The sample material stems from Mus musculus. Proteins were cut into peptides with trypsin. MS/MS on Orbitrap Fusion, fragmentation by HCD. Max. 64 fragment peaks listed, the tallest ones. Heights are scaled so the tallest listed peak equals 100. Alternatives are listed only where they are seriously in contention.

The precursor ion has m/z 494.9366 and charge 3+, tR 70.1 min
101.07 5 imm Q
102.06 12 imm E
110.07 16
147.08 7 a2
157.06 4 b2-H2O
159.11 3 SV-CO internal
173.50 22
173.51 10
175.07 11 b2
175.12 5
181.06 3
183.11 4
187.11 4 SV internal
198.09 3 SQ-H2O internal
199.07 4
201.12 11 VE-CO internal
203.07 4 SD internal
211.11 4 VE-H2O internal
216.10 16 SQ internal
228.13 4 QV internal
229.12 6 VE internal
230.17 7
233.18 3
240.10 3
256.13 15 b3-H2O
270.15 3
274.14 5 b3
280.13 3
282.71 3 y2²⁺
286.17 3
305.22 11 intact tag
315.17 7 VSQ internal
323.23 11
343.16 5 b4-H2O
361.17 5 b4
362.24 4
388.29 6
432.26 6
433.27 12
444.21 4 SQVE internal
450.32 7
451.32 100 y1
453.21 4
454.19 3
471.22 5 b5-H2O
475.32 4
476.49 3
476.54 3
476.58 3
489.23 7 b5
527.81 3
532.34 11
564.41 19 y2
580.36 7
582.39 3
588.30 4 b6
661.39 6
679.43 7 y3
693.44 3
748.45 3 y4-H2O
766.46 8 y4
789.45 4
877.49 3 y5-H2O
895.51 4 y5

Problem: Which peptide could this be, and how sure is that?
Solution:
* SSVSQVESDLK[+304.2071] (confidence 99%)

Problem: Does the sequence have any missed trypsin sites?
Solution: No missed cleavages.